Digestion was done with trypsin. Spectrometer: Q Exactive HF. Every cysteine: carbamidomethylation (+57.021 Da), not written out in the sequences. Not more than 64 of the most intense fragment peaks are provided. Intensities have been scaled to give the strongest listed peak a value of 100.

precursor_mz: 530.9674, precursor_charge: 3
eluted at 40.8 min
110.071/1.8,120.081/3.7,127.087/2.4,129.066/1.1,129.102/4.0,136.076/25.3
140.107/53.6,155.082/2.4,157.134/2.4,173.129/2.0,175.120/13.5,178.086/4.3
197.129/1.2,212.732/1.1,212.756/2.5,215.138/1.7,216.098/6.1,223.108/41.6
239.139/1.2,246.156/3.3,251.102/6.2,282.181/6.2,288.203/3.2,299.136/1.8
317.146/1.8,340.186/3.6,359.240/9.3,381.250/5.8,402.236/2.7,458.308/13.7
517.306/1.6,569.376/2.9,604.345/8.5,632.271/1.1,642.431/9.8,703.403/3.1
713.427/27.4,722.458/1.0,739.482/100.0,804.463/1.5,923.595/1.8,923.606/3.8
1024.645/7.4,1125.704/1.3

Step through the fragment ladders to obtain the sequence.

At charge 3+, a precursor m/z of 530.9674 gives a neutral mass of 1589.880 Da.

y-ion series, C-terminus onward, starting at 19.018 (water plus a proton):
y1 175.120: +156.102 = R
y2 246.156: +71.036 = A
y3 359.240: +113.084 = L/I
y4 458.308: +99.068 = V
y(n) 642.431: +184.123 = a mass that would fit A + L/I
y(n) 739.482: +97.051 = P
y(n) 923.606: +184.124 = a mass that would fit A + L/I
y(n) 1024.645: +101.039 = T
y(n) 1125.704: +101.059 = T
Delta mass, final y ion to intact peptide (MH+): 465.18 = an unassigned stretch

These singly charged ions give only part of the sequence: <465.18>TT<184.124>P<184.123>VLAR. Leu and Ile weigh the same, so both are written L.

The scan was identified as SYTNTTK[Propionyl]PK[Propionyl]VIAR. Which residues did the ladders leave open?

Gap 465.18 -> SYTN (465.186)
Gap 184.124 -> K[Propionyl] (184.121)
Gap 184.123 -> K[Propionyl] (184.121)
Calculated mass 1589.878 Da; observed 1589.880 Da.

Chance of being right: 90%
Peaks accounted for: 175.120 -> y1; 246.156 -> y2; 359.240 -> y3; 458.308 -> y4; 642.431 -> y5; 739.482 -> y6; 923.606 -> y7; 1024.645 -> y8; 1125.704 -> y9; 251.102 -> b2; 722.458 -> y6-NH3; 223.108 -> a2; 216.098 -> int. TN; 282.181 -> int. K[Propionyl]P; 299.136 -> int. TNT-H2O; 317.146 -> int. TNT; 381.250 -> int. PK[Propionyl]V; 136.076 -> imm Y